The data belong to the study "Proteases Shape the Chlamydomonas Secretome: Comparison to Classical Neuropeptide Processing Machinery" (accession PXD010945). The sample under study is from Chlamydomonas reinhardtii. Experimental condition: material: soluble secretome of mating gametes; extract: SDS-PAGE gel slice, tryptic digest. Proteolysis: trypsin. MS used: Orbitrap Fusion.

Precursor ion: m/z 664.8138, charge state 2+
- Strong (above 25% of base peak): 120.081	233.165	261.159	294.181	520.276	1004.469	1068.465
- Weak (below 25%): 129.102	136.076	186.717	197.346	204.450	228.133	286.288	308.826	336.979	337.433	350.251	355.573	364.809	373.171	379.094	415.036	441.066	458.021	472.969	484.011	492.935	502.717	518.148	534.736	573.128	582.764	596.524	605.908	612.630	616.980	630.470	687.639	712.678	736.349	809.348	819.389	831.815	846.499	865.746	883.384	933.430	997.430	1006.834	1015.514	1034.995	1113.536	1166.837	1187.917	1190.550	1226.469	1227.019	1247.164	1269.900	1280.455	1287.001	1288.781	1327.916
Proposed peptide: FLANM(+15.99)TDPEFK, near certain, 99%
Modifications: oxidation on M5; Formula: C60H89N13O19S; Monoisotopic mass: 1327.6118 Da; Mass error: +0.9 ppm; Share of listed intensity explained: 49%; Bond coverage: 6 of 10; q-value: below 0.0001; Species: Chlamydomonas reinhardtii; Order taken from the database: F1-L2, T6-D7, P8-E9, F10-K11
Fragment annotation:
imm(F): 120.081
y1-H2O: 129.102
a2: 233.165
b2: 261.159
y2: 294.181
y4: 520.276
y9^2+: 534.736
y10-NH3^2+: 582.764
y6: 736.349
b7: 809.348
y7-CH4SO: 819.389
y7: 883.384
y8-CH4SO: 933.430
y8: 997.430
y9-CH4SO: 1004.469
y9: 1068.465